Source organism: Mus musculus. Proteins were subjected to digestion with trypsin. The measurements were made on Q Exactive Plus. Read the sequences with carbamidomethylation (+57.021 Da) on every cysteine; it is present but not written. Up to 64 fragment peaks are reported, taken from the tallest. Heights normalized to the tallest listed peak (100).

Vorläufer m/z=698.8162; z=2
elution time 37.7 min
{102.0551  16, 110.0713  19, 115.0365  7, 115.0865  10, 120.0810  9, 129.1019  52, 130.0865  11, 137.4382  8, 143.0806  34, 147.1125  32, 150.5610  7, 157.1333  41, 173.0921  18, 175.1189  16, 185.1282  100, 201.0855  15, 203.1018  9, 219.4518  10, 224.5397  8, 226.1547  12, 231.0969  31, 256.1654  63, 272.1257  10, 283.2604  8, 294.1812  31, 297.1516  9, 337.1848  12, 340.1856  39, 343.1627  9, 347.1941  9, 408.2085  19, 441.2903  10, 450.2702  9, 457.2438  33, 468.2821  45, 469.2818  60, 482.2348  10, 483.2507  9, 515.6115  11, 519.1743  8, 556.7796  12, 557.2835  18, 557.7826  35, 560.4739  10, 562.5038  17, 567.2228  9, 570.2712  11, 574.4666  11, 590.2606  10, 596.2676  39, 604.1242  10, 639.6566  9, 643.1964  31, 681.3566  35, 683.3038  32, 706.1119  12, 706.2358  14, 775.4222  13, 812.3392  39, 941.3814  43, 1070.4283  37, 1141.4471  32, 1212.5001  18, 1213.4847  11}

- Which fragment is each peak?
  147.11	y1 +K
408.21	y4 +SSS
596.27	y6 +GM
683.30	y7 +S
812.34	y8 +E
941.38	y9 +E
1070.43	y10 +E
1212.50	y12 +AA
185.13	b2 +LA
256.17	b3 +A
129.10	y1-H2O
130.09	y1-NH3
157.13	a2
272.13	int(AAE)
343.16	int(AAAE)
102.06	imm(E)

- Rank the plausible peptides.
  LAAAEEESGMSSSK (confidence 99%)

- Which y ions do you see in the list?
  y1, y4, y6, y7, y8, y9, y10 and y12.